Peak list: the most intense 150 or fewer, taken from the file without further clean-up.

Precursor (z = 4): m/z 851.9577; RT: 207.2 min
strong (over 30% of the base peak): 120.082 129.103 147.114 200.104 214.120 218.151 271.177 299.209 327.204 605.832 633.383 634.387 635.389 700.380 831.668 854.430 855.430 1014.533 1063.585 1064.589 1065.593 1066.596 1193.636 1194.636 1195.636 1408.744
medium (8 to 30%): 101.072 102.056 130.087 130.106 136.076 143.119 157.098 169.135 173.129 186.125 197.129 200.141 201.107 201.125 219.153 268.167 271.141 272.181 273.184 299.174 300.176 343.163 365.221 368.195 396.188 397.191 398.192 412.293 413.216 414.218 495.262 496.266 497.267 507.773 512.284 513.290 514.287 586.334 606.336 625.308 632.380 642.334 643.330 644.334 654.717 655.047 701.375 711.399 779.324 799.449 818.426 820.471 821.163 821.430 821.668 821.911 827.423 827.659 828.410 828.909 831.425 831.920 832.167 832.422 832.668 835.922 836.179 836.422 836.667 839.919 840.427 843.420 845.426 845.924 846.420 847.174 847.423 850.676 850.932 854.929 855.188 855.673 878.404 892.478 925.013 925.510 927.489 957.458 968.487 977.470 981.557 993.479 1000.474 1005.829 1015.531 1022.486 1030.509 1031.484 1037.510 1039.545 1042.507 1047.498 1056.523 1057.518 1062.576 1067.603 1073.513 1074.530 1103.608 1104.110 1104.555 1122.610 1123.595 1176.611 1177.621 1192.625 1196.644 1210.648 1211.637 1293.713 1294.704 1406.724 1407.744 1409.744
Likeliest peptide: [+43.0058]-GVGIISEGNETVEDIAARLNIPVSQVNPRDAK
Estimated probability: 90%
Chemical formula: C144H242N44O51
Share of listed intensity explained: 24%
Bonds covered: 10 of 31
Measured neutral mass: 3403.802 Da
Order taken from the database: G1-V2, G3-V12, E13-D14, I15-I21, P22-V23, S24-Q25, P28-D30
Assignments: y(1) (147.11), y(2) (218.15), y(5) (586.33), y(6) (700.38), y(7) (799.45), y(9) (1014.53), y(9)++ (507.77), y(11)++ (605.83), y(18)+++ (654.72), y(20)++ (1103.61), b(2) (200.10), y(1)-H2O (129.10), y(1)-NH3 (130.09), y(2)-H2O (200.14), y(2)-NH3 (201.13), y(11)-NH3 (1193.64), imm Q (101.07), imm E (102.06), y(1)-H2O M+1 (130.11), y(2) M+1 (219.15), y(11)++ M+1 (606.34), y(18)+++ M+1 (655.05), y(9) M+1 (1015.53), y(20)++ M+1 (1104.11), y(11)-NH3 M+1 (1194.64), y(11)-NH3 M+2 (1195.64), y(11)-NH3 M+3 (1196.64)

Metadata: Taxon: Homo sapiens. Recorded for this sample: method: Q Exactive, LC-MS/MS. Digested with trypsin. Fragmentation type: HCD.